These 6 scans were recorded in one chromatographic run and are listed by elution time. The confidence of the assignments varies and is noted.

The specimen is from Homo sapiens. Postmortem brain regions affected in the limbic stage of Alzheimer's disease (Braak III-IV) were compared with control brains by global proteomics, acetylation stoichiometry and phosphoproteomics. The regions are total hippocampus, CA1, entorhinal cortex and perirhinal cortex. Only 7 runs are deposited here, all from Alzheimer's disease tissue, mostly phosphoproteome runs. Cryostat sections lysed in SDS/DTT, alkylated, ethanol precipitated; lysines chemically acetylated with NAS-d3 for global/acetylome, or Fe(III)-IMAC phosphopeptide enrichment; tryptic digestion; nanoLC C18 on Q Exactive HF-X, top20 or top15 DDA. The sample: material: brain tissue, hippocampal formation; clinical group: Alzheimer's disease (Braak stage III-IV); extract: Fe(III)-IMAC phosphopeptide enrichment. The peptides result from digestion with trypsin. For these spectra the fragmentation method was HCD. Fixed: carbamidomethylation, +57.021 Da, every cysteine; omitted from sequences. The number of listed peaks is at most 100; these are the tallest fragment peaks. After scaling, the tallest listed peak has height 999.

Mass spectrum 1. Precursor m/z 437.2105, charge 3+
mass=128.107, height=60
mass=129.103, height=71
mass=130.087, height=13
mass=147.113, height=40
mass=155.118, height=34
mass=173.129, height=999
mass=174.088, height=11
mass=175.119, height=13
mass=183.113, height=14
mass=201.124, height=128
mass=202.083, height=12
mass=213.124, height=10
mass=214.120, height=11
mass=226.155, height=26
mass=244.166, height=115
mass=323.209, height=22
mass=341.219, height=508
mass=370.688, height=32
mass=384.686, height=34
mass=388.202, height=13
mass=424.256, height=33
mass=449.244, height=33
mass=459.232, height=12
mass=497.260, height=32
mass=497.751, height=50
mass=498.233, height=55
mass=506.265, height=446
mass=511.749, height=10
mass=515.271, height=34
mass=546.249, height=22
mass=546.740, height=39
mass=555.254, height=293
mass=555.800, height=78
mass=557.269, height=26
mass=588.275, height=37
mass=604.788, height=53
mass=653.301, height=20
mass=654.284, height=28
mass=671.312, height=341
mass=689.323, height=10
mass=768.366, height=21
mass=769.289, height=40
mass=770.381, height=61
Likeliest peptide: TVNSTRET(+79.97)PPK
Conf.: 50%
Other candidates: TVNS(+79.97)TRETPPK, 35%; TVNST(+79.97)RETPPK, 15%
Observed mass: 1308.610 Da
Peak labels for the leading candidate:
- y1 +K, 147.113
- y2 +P, 244.166
- y3 +P, 341.219
- y8(2+), 498.233
- y9(2+) +N, 555.254
- y10(2+) +V, 604.788
- b2 +TV, 201.124
- y1-18, 129.103
- y1-17, 130.087
- y2-18, 226.155
- y3-18, 323.209
- y4-98, 424.256
- y8-98(2+), 449.244
- y9-98(2+), 506.265
- y9-18(2+), 546.249
- y9-17(2+), 546.740
- y10-98(2+), 555.800
- b2-18, 183.113
- b7-18, 770.381
- a2, 173.129
- int(NS-28), 174.088
- int(NS), 202.083
- int(VN), 214.120
- int(NSTR), 459.232

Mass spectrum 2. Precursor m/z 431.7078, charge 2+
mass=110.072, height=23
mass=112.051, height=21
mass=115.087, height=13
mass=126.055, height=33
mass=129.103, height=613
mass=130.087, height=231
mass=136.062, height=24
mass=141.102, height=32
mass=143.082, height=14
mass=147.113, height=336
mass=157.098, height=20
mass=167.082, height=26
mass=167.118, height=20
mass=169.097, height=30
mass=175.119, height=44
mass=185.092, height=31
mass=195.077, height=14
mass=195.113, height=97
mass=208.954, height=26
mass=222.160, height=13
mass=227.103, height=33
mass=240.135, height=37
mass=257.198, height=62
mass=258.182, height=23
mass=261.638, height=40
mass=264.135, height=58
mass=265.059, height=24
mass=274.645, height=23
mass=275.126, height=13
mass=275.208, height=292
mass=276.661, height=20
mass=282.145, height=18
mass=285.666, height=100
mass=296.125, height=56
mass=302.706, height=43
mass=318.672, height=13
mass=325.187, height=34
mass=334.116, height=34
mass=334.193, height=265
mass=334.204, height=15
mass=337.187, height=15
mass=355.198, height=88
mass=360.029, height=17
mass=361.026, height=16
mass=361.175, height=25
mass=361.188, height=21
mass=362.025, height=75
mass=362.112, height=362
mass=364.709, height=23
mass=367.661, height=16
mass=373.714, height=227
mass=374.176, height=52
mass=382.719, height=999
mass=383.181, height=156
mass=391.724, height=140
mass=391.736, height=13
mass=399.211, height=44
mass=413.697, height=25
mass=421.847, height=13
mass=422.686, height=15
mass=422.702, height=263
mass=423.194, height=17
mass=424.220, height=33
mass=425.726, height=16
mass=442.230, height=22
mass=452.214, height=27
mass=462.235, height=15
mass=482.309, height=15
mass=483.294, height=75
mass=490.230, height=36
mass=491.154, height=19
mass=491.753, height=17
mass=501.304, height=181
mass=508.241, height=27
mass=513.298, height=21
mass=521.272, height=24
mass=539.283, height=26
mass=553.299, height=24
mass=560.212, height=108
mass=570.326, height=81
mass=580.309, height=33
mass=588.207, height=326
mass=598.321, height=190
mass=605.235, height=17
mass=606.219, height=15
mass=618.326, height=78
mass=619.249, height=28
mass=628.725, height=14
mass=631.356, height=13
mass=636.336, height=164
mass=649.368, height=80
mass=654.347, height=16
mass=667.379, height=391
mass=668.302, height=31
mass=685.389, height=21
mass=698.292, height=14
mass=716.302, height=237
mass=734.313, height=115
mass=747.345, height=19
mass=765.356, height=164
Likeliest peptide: PS(+79.97)PEKPK
Conf.: 75%
Other candidates: another sequence or form, 25%
Observed mass: 861.401 Da
Peak labels:
- y1 +K, 147.113
- y4 +EKP, 501.304
- y6 +S(+79.97)P, 765.356
- y6(2+), 383.181
- b2 +PS(+79.97), 265.059
- b3 +P, 362.112
- b4 +E, 491.154
- b5 +K, 619.249
- b6 +P, 716.302
- y1-18, 129.103
- y1-17, 130.087
- y4-18, 483.294
- y6-98, 667.379
- y6-18, 747.345
- y6-98(2+), 334.193
- y6-18(2+), 374.176
- b2-98, 167.082
- b3-98, 264.135
- b5-98, 521.272
- b6-98, 618.326
- b6-18, 698.292
- a3, 334.116
- parent-98(2+), 382.719
- parent-18(2+), 422.702
- parent-17(2+), 423.194
- int(PE), 227.103
- int(PEK-18), 337.187
- int(PEK), 355.198

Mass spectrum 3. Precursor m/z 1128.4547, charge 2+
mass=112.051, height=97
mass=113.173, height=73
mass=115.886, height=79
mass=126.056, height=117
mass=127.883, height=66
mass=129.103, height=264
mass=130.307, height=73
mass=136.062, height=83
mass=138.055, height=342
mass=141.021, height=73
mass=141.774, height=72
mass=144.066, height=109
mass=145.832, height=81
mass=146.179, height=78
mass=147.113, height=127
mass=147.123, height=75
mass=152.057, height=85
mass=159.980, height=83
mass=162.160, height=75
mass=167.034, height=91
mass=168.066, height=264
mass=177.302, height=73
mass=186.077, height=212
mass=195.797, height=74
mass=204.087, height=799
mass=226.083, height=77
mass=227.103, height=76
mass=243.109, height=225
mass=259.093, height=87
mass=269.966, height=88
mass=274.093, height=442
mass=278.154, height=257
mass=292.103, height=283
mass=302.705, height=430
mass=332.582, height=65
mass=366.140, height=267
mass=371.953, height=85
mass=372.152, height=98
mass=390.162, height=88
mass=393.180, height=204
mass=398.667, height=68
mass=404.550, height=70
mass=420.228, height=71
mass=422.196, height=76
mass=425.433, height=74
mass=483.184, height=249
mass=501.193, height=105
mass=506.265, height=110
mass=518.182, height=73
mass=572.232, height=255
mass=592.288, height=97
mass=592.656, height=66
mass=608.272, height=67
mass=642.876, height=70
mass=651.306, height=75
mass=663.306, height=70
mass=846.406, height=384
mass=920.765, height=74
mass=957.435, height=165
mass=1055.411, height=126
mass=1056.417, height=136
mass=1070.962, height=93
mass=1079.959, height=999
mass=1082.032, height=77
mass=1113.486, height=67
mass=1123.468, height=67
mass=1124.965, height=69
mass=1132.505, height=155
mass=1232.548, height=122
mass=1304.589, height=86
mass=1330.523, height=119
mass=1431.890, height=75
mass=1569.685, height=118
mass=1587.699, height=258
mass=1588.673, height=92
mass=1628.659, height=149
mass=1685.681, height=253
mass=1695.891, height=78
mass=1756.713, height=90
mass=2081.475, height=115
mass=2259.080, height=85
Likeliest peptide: EENQAGPEATTS(+79.97)DPQDLDMK
Conf.: 50%
Other candidates: EENQAGPEATT(+79.97)SDPQDLDMK, 20%; EENQAGPEAT(+79.97)TSDPQDLDMK, 15%
Observed mass: 2254.895 Da
Peak labels for the leading candidate:
- y1 +K, 147.113
- y2 +M, 278.154
- y3 +D, 393.180
- y4 +L, 506.265
- y7 +PQD, 846.406
- y11, 1330.523
- b2 +EE, 259.093
- b4 +NQ, 501.193
- b5 +A, 572.232
- y1-18, 129.103
- y11-98, 1232.548
- y19-17(2+), 1055.411
- b4-18, 483.184

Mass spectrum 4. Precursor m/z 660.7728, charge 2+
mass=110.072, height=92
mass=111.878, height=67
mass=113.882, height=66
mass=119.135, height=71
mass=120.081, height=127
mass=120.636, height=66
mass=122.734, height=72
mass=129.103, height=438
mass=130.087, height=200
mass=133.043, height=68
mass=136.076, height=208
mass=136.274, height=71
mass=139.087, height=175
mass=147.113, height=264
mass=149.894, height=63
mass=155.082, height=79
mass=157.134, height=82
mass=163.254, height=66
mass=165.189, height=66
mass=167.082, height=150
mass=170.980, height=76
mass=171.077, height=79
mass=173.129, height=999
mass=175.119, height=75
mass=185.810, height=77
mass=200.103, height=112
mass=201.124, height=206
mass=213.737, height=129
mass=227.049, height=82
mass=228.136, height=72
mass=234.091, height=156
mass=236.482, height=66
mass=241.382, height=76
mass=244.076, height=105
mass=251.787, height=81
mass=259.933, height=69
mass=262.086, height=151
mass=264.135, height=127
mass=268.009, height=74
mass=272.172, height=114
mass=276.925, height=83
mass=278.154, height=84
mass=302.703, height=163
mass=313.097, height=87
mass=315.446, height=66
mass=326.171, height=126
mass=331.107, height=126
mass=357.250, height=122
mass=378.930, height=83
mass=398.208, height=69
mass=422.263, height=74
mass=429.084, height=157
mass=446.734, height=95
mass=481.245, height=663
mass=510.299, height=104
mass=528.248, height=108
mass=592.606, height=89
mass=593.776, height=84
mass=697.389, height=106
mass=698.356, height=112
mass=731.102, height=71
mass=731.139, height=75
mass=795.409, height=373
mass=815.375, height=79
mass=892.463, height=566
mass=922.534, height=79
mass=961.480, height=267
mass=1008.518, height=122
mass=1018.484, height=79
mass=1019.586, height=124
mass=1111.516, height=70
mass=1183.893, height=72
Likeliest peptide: CTS(+79.97)PPGLSYMK
Conf.: 99%
Other candidates: none in contention
Mass error: +1.5 ppm
Intensity explained: 42%
Bonds covered: 7 of 10
Observed mass: 1319.531 Da
Peak labels:
- y1 +K, 147.113
- y2 +M, 278.154
- y4 +SY, 528.248
- y6 +GL, 698.356
- y7 +P, 795.409
- y7(2+), 398.208
- y8 +P, 892.463
- y8(2+), 446.734
- b2 +CT, 262.086
- b3 +S(+79.97), 429.084
- y1-18, 129.103
- y1-17, 130.087
- y9-98, 961.480
- y9-98(2+), 481.245
- b2-18, 244.076
- b3-98, 331.107
- a1, 133.043
- a2, 234.091
- imm(Y), 136.076

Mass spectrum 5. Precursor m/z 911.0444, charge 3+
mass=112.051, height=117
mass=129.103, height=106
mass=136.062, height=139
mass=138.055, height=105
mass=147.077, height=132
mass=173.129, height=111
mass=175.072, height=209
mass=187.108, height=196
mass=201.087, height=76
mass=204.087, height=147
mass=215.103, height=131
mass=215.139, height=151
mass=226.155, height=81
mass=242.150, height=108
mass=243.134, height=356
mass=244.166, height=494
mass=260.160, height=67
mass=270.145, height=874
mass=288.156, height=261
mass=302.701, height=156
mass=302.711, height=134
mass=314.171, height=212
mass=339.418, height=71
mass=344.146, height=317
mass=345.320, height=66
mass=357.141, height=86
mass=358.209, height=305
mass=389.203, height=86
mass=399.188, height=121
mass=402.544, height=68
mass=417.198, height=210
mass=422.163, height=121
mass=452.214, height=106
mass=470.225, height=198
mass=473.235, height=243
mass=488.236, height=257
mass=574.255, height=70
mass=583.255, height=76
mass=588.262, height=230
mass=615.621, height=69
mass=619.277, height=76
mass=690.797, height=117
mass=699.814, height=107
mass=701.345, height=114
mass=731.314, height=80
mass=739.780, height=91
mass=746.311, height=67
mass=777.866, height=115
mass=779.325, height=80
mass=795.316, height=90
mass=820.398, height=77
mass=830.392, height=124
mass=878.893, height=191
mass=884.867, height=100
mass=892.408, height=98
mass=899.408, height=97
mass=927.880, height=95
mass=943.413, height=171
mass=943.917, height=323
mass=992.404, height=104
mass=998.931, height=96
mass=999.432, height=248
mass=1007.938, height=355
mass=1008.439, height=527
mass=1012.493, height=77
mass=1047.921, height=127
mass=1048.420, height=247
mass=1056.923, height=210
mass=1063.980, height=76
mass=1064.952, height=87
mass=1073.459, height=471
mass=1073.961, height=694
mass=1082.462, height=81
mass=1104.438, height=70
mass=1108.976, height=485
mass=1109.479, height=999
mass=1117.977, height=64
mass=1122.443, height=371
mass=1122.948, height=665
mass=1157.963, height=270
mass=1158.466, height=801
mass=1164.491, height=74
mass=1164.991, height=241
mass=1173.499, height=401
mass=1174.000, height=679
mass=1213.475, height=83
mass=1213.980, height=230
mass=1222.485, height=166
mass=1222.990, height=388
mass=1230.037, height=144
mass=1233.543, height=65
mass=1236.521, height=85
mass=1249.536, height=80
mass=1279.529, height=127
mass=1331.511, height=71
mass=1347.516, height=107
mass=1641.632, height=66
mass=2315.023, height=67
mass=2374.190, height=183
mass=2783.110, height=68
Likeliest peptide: SSIEAMEESDRPCEIS(+79.97)EIDDNPK
Conf.: 99%
Other candidates: none in contention
Mass error: +2.8 ppm
Intensity explained: 71%
Bonds covered: 13 of 22
Observed mass: 2730.111 Da
Peak labels:
- y2 +PK, 244.166
- y3 +N, 358.209
- y4 +D, 473.235
- y5 +D, 588.262
- y6 +I, 701.345
- y7 +E, 830.392
- y15(2+), 927.880
- y16(2+) +E, 992.404
- y17(2+) +E, 1056.923
- y18(2+) +M, 1122.443
- y19(2+) +A, 1157.963
- y20(2+) +E, 1222.485
- b2 +SS, 175.072
- b3 +I, 288.156
- b4 +E, 417.198
- b5 +A, 488.236
- b6 +M, 619.277
- y1-18, 129.103
- y2-18, 226.155
- y8-98, 899.408
- y9-98, 1012.493
- y12-98(2+), 699.814
- y13-98(2+), 777.866
- y15-98(2+), 878.893
- y16-98(2+), 943.413
- y17-98(2+), 1007.938
- y17-18(2+), 1047.921
- y17-17(2+), 1048.420
- y18-98(2+), 1073.459
- y19-98(2+), 1108.976
- y20-98(2+), 1173.499
- y20-18(2+), 1213.475
- y20-17(2+), 1213.980
- y21-98(2+), 1230.037
- b3-18, 270.145
- b4-18, 399.188
- b5-18, 470.225
- a2, 147.077
- a3, 260.160
- a4, 389.203
- int(EA), 201.087
- int(IE-28), 215.139
- int(IE), 243.134
- int(IEA), 314.171
- int(IDD), 344.146
- y16-98(2+) 13C, 943.917
- y17-98(2+) 13C, 1008.439
- y18-98(2+) 13C, 1073.961
- y19-98(2+) 13C, 1109.479
- y18(2+) 13C, 1122.948
- y20-98(2+) 13C, 1174.000
- y20(2+) 13C, 1222.990

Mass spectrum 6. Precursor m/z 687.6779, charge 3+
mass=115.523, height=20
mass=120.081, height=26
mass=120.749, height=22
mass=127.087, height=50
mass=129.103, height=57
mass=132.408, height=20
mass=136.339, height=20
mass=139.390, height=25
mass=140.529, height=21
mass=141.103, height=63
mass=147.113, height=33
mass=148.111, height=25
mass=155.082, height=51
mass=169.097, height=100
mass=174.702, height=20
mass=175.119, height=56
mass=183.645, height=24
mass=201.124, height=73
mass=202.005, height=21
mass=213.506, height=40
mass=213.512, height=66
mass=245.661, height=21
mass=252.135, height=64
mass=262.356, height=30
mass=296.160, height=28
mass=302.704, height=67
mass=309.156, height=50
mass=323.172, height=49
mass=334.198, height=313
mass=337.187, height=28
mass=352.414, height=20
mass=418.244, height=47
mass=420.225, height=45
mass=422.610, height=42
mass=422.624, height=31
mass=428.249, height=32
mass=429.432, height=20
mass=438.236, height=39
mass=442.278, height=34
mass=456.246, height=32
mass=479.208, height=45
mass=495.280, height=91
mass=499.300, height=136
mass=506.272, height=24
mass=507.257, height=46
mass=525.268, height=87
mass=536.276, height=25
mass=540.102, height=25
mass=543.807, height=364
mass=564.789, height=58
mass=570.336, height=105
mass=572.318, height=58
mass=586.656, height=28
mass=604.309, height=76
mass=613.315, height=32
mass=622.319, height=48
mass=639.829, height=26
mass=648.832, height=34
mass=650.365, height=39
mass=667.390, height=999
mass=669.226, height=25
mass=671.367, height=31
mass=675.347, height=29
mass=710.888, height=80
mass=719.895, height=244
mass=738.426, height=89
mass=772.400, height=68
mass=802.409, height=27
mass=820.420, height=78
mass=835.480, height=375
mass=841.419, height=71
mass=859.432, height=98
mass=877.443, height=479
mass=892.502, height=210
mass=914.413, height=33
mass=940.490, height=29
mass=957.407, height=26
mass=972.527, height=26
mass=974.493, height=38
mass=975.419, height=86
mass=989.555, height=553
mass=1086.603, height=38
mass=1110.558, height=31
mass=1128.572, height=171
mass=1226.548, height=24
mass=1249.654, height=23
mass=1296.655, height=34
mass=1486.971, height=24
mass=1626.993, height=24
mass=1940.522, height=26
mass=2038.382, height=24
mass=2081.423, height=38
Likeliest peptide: TSGPLS(+79.97)PPTGPPGPAPAGPAVR
Conf.: 90%
Other candidates: T(+79.97)SGPLSPPTGPPGPAPAGPAVR, 5%
Mass error: +1.3 ppm
Intensity explained: 77%
Bonds covered: 14 of 21
Observed mass: 2060.012 Da
Peak labels for the leading candidate:
- y1 +R, 175.119
- y4 +PAV, 442.278
- y5 +G, 499.300
- y6 +A, 570.336
- y7 +P, 667.390
- y7(2+), 334.198
- y8 +A, 738.426
- y9 +P, 835.480
- y9(2+), 418.244
- y10 +G, 892.502
- y11 +P, 989.555
- y11(2+), 495.280
- y12 +P, 1086.603
- y12(2+), 543.807
- y13(2+) +G, 572.318
- y15(2+) +PT, 671.367
- y16(2+) +P, 719.895
- b5, 456.246
- b10, 975.419
- b13 +PPG, 1226.548
- y7-17, 650.365
- y11-17, 972.527
- y16-18(2+), 710.888
- b5-18, 438.236
- b6-98, 525.268
- b7-98, 622.319
- b9-98, 820.420
- b10-98, 877.443
- b10-18, 957.407
- b11-98, 974.493
- b13-98, 1128.572
- b15-98, 1296.655
- a5, 428.249
- int(GP-28), 127.087
- int(PA-28), 141.103
- int(GP), 155.082
- int(PA), 169.097
- int(GPP), 252.135
- int(PPT), 296.160
- int(GPPG), 309.156
- int(PGPA), 323.172
- int(PAPA), 337.187
- int(PPGPA), 420.225
- int(PTGPPG), 507.257